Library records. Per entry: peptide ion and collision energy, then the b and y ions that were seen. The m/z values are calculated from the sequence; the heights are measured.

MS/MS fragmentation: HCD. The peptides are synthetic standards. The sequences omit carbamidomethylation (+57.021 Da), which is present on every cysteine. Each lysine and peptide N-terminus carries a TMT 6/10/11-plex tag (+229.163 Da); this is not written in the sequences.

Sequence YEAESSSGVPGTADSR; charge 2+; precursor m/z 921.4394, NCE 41
| 175.119 | 18 | "y1"
| 262.151 | 100 | "y2"
| 393.234 | 20 | "b1"
| 522.276 | 30 | "b2"
| 593.313 | 10 | "b3"
| 703.337 | 14 | "y7"
| 722.356 | 19 | "b4"
| 809.388 | 7 | "b5"
| 896.420 | 5 | "b6"
| 983.452 | 7 | "b7"
| 1033.491 | 4 | "y11"
| 1040.473 | 19 | "b8"
| 1120.523 | 7 | "y12"
| 1139.542 | 5 | "b9"

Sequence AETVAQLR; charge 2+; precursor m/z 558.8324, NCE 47
| 175.119 | 100 | "y1"
| 288.203 | 5 | "y2"
| 301.207 | 8 | "b1"
| 416.262 | 3 | "y3"
| 430.250 | 14 | "b2"
| 487.299 | 5 | "y4"
| 531.298 | 31 | "b3"
| 630.366 | 22 | "b4"
| 687.415 | 7 | "y6"
| 701.403 | 14 | "b5"
| 829.462 | 4 | "b6"

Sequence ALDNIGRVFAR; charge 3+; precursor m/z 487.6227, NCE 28
| 175.119 | 22 | "y1"
| 246.156 | 2 | "y2"
| 301.207 | 3 | "b1"
| 353.211 | 2 | "y6(2+)"
| 393.224 | 5 | "y3"
| 409.753 | 2 | "y7(2+)"
| 414.291 | 5 | "b2"
| 466.775 | 100 | "y8(2+)"
| 485.288 | 16 | "b7(2+)"
| 492.293 | 13 | "y4"
| 529.318 | 69 | "b3"
| 534.822 | 4 | "b8(2+)"
| 580.830 | 5 | "y10(2+)"
| 608.356 | 8 | "b9(2+)"
| 643.361 | 28 | "b4"
| 643.875 | 16 | "b10(2+)"

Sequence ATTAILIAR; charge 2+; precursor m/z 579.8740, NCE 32
| 175.119 | 60 | "y1"
| 246.156 | 5 | "y2"
| 301.207 | 17 | "b1"
| 402.255 | 8 | "b2"
| 472.324 | 4 | "y4"
| 503.303 | 8 | "b3"
| 574.340 | 47 | "b4"
| 585.408 | 7 | "y5"
| 656.445 | 10 | "y6"
| 687.424 | 92 | "b5"
| 757.493 | 17 | "y7"
| 800.508 | 100 | "b6"
| 858.541 | 47 | "y8"
| 913.592 | 37 | "b7"
| 984.629 | 24 | "b8"

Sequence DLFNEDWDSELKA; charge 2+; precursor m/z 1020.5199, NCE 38
| 345.197 | 100 | "b1"
| 447.313 | 27 | "y2"
| 458.281 | 42 | "b2"
| 560.397 | 22 | "y3"
| 605.350 | 24 | "b3"
| 689.440 | 7 | "y4"
| 719.393 | 19 | "b4"
| 776.472 | 26 | "y5"
| 848.435 | 13 | "b5"
| 891.498 | 9 | "y6"
| 963.462 | 34 | "b6"
| 975.996 | 3 | "b12(2+)"
| 1077.578 | 10 | "y7"
| 1149.541 | 3 | "b7"
| 1192.605 | 5 | "y8"
| 1264.568 | 12 | "b8"
| 1321.647 | 2 | "y9"
| 1351.600 | 3 | "b9"
| 1435.690 | 2 | "y10"
| 1480.643 | 3 | "b10"
| 1582.759 | 1 | "y11"
| 1593.727 | 2 | "b11"